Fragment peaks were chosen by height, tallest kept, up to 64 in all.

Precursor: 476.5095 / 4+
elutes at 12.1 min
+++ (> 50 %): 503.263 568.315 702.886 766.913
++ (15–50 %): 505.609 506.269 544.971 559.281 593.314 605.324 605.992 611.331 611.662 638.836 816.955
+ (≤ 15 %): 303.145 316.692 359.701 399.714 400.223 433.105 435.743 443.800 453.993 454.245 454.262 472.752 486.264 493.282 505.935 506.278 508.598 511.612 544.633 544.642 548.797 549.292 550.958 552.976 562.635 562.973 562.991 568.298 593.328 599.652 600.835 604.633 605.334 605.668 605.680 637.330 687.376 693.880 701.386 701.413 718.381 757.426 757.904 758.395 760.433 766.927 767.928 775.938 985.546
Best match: AEAVQKSRTVDSKSLFH (prob. 99%)
Mods: none | Chemical formula: C82H135N25O27 | Monoisotopic mass: 1901.9959 Da | Mass error: +6.8 ppm | Bonds covered: 11 of 16 | Neutral mass: 1902.009 Da
Identified fragments:
| m/z | ion |
|---|---|
| 568.315 | y15^3 |
| 503.263 | y4 |
| 766.913 | y13^2 |
| 702.886 | y12^2 |
| 611.662 | y16^3 iso1 |
| 638.836 | y11^2 |
| 593.314 | b11^2 |
| 611.331 | y16^3 |
| 544.971 | y14^3 iso1 |
| 359.701 | y6^2 |
| 544.633 | y14^3 |
| 511.612 | y13^3 |
| 718.381 | y6 |
| 757.904 | y13-H2O^2 |
| 693.880 | y12-H2O^2 |
| 303.145 | y2 |
| 758.395 | y13-NH3^2 |
| 435.743 | b8^2 |
| 486.264 | b9^2 |

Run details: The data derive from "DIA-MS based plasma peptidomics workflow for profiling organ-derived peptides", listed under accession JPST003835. Sample from Mus musculus. Experimental condition: material: liver; extract: endogenous peptide extract. No digest: the peptides were measured without adding a protease. Analysis was carried out on timsTOF HT.